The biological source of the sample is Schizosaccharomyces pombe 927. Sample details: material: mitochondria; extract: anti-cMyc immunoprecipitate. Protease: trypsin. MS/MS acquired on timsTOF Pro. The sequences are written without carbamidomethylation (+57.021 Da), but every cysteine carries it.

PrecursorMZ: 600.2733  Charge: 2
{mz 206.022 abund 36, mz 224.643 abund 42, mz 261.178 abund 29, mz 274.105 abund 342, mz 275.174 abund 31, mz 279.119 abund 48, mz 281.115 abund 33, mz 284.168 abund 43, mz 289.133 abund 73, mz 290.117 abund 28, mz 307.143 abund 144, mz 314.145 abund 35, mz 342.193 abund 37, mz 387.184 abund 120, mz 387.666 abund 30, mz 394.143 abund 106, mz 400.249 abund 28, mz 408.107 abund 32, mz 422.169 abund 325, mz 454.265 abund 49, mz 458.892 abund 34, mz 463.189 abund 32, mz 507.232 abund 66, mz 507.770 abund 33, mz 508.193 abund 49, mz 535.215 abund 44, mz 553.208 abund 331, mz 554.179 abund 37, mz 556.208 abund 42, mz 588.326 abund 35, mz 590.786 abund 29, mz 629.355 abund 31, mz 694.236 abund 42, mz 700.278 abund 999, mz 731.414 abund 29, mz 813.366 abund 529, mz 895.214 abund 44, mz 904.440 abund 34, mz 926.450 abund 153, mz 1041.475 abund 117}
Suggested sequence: SADLIFMDCK
Assignment confidence: near certain
Monoisotopic mass: 1198.5362 Da | Intensity explained: 76% | Cleavages seen: 7 of 9 | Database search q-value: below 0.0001 | From protein: Protein sey1 (sey1, Q9UTE0) | Organism: Schizosaccharomyces pombe | Observed mass: 1198.532 Da | Residues whose order the peaks leave open: S1-A2, C9-K10
Peak identities:
ion	m/z
b3	274.105
y2-H2O	289.133
y2-NH3	290.117
y2	307.143
b4	387.184
int(FMD)	394.143
y3	422.169
y4	553.208
y5	700.278
y6	813.366
y7	926.450
y8	1041.475